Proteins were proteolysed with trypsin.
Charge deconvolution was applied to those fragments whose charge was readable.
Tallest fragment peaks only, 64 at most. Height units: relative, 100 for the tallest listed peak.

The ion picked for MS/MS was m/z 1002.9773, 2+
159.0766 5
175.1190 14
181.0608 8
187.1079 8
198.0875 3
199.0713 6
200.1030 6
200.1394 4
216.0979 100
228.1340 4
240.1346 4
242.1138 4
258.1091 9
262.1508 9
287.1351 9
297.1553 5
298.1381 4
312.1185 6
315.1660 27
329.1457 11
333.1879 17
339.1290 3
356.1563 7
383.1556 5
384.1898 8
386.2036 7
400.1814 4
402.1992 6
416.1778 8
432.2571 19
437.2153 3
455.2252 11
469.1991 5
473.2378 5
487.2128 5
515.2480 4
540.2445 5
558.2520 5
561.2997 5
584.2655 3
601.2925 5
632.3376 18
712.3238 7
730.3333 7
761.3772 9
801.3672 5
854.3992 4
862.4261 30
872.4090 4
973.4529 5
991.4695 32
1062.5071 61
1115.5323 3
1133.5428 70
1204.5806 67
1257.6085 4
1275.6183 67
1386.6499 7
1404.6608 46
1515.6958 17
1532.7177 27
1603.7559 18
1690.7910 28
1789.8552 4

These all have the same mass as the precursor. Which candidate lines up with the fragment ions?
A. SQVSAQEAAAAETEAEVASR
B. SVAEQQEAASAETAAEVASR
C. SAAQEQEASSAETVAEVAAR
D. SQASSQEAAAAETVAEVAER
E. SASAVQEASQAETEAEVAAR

Answer: A (SQVSAQEAAAAETEAEVASR). The counts of b and y ions that match are 26 for A, 8 for B, 3 for C, 4 for D and 2 for E.

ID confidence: 99%
Peak assignments:
175.12,y1
262.15,y2
333.19,y3
432.26,y4
561.30,y5
632.34,y6
761.38,y7
862.43,y8
991.47,y9
1062.51,y10
1133.54,y11
1204.58,y12
1275.62,y13
1404.66,y14
1532.72,y15
1603.76,y16
1690.79,y17
1789.86,y18
216.10,b2
315.17,b3
402.20,b4
473.24,b5
601.29,b6
730.33,b7
801.37,b8
872.41,b9
973.45,y9-H2O
1115.53,y11-H2O
1257.61,y13-H2O
1386.65,y14-H2O
1515.70,y15-NH3
198.09,b2-H2O
199.07,b2-NH3
297.16,b3-H2O
298.14,b3-NH3
384.19,b4-H2O
455.23,b5-H2O
584.27,b6-NH3
712.32,b7-H2O
854.40,b9-H2O
159.08,internal SA
187.11,internal VS
200.10,internal AQ
200.14,internal QV-CO
228.13,internal QV
258.11,internal QE
287.14,internal SAQ
329.15,internal AQE
386.20,internal QVSA
400.18,internal AQEA
416.18,internal SAQE